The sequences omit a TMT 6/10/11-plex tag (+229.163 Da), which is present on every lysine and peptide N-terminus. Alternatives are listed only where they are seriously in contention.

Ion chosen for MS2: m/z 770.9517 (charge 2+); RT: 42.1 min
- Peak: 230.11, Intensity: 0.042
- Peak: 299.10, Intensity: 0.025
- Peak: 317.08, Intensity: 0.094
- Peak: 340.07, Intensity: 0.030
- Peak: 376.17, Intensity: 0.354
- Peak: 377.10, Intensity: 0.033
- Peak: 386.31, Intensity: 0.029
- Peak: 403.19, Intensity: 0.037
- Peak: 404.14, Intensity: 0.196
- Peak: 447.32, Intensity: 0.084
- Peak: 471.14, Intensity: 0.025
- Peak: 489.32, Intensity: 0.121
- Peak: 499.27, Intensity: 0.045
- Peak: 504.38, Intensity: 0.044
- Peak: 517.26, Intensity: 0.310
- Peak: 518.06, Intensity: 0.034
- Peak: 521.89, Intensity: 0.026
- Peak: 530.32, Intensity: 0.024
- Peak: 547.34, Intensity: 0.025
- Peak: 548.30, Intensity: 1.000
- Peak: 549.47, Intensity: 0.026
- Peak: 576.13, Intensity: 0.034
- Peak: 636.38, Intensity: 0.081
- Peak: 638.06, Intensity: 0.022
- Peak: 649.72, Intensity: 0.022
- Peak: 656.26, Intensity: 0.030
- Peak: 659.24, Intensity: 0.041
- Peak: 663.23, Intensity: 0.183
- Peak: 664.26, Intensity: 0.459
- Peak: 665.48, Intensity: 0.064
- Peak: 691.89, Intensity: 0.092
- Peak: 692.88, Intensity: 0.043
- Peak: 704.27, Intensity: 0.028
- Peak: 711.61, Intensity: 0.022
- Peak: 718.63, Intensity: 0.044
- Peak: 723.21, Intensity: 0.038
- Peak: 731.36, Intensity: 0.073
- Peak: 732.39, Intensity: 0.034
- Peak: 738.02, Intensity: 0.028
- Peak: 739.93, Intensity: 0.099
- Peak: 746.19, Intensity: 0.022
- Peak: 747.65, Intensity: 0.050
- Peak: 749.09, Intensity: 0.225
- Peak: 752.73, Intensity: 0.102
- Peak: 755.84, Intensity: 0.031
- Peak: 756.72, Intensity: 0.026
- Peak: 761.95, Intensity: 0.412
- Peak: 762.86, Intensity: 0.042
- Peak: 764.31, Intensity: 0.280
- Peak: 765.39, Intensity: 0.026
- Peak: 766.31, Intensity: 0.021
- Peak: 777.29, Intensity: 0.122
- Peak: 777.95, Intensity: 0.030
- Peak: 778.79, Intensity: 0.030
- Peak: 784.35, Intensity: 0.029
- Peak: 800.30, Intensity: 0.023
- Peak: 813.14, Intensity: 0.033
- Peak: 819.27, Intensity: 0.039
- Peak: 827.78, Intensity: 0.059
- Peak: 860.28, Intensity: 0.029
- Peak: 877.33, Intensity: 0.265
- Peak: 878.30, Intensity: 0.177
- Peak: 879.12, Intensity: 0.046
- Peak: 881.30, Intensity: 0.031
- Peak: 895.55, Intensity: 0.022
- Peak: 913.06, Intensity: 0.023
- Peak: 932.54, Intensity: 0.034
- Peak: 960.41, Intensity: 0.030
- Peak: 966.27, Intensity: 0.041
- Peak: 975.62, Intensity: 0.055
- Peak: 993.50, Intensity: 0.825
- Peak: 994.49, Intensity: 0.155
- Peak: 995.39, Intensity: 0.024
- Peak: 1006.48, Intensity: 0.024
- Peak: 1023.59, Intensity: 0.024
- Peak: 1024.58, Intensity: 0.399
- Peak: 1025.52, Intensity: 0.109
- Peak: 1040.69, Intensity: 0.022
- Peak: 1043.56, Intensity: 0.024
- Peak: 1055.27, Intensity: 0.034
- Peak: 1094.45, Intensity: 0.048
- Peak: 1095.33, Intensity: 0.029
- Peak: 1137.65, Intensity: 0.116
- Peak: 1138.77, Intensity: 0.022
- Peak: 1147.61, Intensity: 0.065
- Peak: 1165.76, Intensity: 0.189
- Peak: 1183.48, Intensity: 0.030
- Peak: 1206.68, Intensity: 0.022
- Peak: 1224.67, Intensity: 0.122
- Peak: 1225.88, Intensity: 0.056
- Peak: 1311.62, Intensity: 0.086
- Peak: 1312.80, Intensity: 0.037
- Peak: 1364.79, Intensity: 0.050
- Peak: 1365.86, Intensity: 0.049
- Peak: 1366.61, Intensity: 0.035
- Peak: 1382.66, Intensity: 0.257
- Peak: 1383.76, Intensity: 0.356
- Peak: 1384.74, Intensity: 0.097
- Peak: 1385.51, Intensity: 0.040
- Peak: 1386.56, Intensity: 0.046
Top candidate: SSIFLTDTAK, 99%
Modifications: only the fixed ones; Elemental formula: C64[13C]8H119N13[15N]2O21; Precursor error: -1.7 ppm; Explained intensity: 64%; Organism: Homo sapiens; Neutral mass: 1539.889 Da; Order not shown by the fragments: none
Peak assignments: 317.08 b1, 376.17 y1 or a2, 404.14 b2, 447.32 y2, 489.32 a3, 499.27 b3-H2O, 517.26 b3, 518.06 b3 13C, 530.32 y3-H2O, 548.30 y3, 549.47 y3 13C, 636.38 a4, 663.23 y4, 664.26 b4, 761.95 precursor-H2O^2, 764.31 y5, 765.39 y5 13C, 777.29 b5, 877.33 y6, 993.50 b7, 994.49 b7 13C, 1006.48 y7-H2O, 1024.58 y7, 1025.52 y7 13C, 1094.45 b8, 1095.33 b8 13C, 1137.65 y8, 1138.77 y8 13C, 1147.61 b9-H2O, 1165.76 b9, 1206.68 y9-H2O, 1224.67 y9

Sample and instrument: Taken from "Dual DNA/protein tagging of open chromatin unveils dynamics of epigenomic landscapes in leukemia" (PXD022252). The sample material stems from Homo sapiens. The sample: material: nuclear lysate; extract: streptavidin enrichment of biotin-tagged chromatin proteins. The peptides result from digestion with trypsin. Precursors were fragmented using CID; instrument: LTQ Orbitrap. The fragment scans are low resolution (about ±0.5 m/z).